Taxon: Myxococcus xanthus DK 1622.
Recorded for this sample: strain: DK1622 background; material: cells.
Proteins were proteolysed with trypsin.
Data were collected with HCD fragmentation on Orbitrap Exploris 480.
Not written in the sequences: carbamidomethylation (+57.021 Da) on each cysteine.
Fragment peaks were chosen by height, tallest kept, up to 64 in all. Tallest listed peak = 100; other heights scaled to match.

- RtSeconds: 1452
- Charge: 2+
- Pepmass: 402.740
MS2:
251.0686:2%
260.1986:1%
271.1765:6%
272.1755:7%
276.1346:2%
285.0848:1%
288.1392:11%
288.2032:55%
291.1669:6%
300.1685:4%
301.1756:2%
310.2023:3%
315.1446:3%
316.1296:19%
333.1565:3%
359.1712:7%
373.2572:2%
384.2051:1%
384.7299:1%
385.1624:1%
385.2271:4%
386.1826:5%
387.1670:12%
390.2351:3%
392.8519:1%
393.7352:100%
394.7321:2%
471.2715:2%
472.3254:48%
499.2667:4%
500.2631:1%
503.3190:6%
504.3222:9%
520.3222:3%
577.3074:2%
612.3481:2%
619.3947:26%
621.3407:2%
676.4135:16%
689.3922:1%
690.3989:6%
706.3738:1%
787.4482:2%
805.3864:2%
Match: QGFAILR (prob. 0.98)
Elemental formula: C37H61N11O9 | Calculated monoisotopic mass: 803.4654 Da | Share of listed intensity explained: 76% | Bond coverage: 4 of 6 | Neutral mass: 803.465 Da | Residues whose order the peaks leave open: A4-I5, L6-R7
Assigned peaks: 288.2032 y2 +LR, 472.3254 y4 +AI, 619.3947 y5 +F, 310.2023 y5^2, 676.4135 y6 +G, 333.1565 b3 +QGF, 271.1765 y2-NH3, 315.1446 b3-H2O, 316.1296 b3-NH3, 386.1826 b4-H2O, 387.1670 b4-NH3, 499.2667 b5-H2O, 612.3481 b6-H2O, 393.7352 precursor-H2O^2, 276.1346 internal-GFA